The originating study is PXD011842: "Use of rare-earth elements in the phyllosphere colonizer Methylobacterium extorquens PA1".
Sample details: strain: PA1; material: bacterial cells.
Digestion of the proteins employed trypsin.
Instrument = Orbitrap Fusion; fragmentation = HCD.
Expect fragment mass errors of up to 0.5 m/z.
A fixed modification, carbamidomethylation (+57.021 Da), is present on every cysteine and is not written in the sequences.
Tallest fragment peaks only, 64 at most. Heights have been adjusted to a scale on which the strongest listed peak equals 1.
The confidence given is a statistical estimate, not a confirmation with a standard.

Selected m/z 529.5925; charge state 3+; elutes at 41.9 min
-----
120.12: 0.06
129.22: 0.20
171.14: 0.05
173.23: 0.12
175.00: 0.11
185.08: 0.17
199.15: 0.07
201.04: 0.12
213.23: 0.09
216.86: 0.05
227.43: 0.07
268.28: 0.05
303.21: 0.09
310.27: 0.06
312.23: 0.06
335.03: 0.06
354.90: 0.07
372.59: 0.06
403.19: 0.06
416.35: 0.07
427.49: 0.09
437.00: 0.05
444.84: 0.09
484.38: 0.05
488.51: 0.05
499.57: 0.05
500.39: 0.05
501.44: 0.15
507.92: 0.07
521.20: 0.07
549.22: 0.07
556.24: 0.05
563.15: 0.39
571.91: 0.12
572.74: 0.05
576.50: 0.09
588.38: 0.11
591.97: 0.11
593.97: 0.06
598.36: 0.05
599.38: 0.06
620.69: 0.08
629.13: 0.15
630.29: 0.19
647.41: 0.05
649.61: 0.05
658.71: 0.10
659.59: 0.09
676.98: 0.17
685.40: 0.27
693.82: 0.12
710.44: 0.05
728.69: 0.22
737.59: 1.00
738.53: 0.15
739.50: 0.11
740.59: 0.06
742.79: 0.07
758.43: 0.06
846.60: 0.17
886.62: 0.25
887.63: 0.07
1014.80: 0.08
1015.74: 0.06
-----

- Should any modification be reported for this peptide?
  Nope.

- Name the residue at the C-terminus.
  Arginine, written R.

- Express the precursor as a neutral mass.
  1585.756 Da, found by subtracting 1.00728 from the m/z and multiplying the difference by 3.

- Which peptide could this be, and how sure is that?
  ISEDQKFYCLQR
Assignment confidence: almost certain, 99%

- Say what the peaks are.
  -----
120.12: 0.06 imm(F)
129.22: 0.20 unassigned
171.14: 0.05 unassigned
173.23: 0.12 a2
175.00: 0.11 y1
185.08: 0.17 unassigned
199.15: 0.07 unassigned
201.04: 0.12 b2
213.23: 0.09 unassigned
216.86: 0.05 unassigned
227.43: 0.07 unassigned
268.28: 0.05 unassigned
303.21: 0.09 y2
310.27: 0.06 unassigned
312.23: 0.06 b3-H2O
335.03: 0.06 unassigned
354.90: 0.07 unassigned
372.59: 0.06 unassigned
403.19: 0.06 unassigned
416.35: 0.07 y3
427.49: 0.09 unassigned
437.00: 0.05 unassigned
444.84: 0.09 unassigned
484.38: 0.05 unassigned
488.51: 0.05 unassigned
499.57: 0.05 unassigned
500.39: 0.05 unassigned
501.44: 0.15 unassigned
507.92: 0.07 y7^2+
521.20: 0.07 unassigned
549.22: 0.07 unassigned
556.24: 0.05 b5-NH3
563.15: 0.39 y8-H2O^2+ or y8-NH3^2+
571.91: 0.12 y8^2+
572.74: 0.05 unassigned
576.50: 0.09 y4
588.38: 0.11 unassigned
591.97: 0.11 unassigned
593.97: 0.06 unassigned
598.36: 0.05 unassigned
599.38: 0.06 unassigned
620.69: 0.08 unassigned
629.13: 0.15 y9^2+
630.29: 0.19 unassigned
647.41: 0.05 unassigned
649.61: 0.05 unassigned
658.71: 0.10 unassigned
659.59: 0.09 unassigned
676.98: 0.17 unassigned
685.40: 0.27 unassigned
693.82: 0.12 y10^2+
710.44: 0.05 unassigned
728.69: 0.22 unassigned
737.59: 1.00 y11^2+
738.53: 0.15 unassigned
739.50: 0.11 unassigned
740.59: 0.06 unassigned
742.79: 0.07 unassigned
758.43: 0.06 unassigned
846.60: 0.17 unassigned
886.62: 0.25 y6
887.63: 0.07 y6 13C
1014.80: 0.08 unassigned
1015.74: 0.06 unassigned
-----

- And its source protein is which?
  Fe-S cluster assembly protein SufB (sufB, A0AAX3WCG5), residues 434 to 445; number of other genes with the same peptide: 1.

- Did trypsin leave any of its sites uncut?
  1, C-terminal to K6.

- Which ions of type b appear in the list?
  b2.

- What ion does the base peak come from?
  m/z 737.59 is assigned as y11^2+, that is, the last 11 residues (SEDQKFYCLQR), charge 2+.